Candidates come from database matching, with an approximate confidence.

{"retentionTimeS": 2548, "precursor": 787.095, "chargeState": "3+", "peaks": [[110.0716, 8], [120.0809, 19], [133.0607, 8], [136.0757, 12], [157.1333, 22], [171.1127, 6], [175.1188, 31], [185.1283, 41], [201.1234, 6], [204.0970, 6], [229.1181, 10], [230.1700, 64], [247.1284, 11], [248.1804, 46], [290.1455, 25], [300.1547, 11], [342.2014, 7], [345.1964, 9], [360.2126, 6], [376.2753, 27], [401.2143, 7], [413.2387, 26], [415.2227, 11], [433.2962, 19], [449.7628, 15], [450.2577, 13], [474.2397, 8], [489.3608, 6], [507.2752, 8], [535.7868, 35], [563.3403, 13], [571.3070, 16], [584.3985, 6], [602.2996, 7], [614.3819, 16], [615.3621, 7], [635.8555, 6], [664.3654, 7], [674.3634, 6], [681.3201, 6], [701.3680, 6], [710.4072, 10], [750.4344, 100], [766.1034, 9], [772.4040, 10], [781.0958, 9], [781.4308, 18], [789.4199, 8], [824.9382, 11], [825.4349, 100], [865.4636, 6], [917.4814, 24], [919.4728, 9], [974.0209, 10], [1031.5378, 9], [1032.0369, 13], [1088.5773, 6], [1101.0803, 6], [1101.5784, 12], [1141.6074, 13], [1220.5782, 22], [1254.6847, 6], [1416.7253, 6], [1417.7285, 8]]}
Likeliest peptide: LALDIGQAK[TMT6plex]PDEVVYIDDR, probability 0.99
Modified residues: a TMT 6/10/11-plex tag on K9
Calculated mass: 2358.2634 Da
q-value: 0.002
Protein match: HAD family phosphatase (DQK91_13320, A0A6P1ZF41)
Position in protein: 161-179
Organism: Oceanidesulfovibrio marinus
Observed mass: 2358.263 Da
Peak annotations: 136.0757 is immonium Y | 157.1333 is a2 | 175.1188 is y1 | 185.1283 is b2 | 230.1700 is tag ion | 290.1455 is y2 | 300.1547 is int ALD | 342.2014 is int LDI | 413.2387 is b4 | 614.3819 is int GQAK[TMT6plex] | 681.3201 is y5 | 781.0958 is parent-18(3+) | 781.4308 is parent-18(3+) 13C | 789.4199 is y11(2+) | 824.9382 is y12(2+) | 917.4814 is y14(2+) | 974.0209 is y15(2+) | 1031.5378 is y16(2+) | 1032.0369 is y16(2+) 13C | 1220.5782 is y10

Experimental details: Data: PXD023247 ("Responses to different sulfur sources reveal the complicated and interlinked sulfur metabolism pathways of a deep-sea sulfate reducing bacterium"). The sample was taken from Oceanidesulfovibrio marinus. A sulfate-reducing bacterium isolated from deep-sea cold seep sediment was grown in sulfate-reducing medium with different added sulfur sources (sulfate, thiosulfate, sulfite, sulfide) or incubated in situ at a cold seep versus the laboratory, and its proteome was compared by TMT-labelled quantitative proteomics. The runs are high-pH reverse-phase fractions of a pooled TMT-labelled peptide mixture. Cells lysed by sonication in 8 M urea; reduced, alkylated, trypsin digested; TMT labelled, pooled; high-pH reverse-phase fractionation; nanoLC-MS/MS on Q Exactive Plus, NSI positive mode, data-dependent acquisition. Sample conditions: run type: fraction series; strain: CS1; material: cells. Digestion of the proteins employed trypsin. Instrument = Q Exactive Plus; fragmentation = HCD.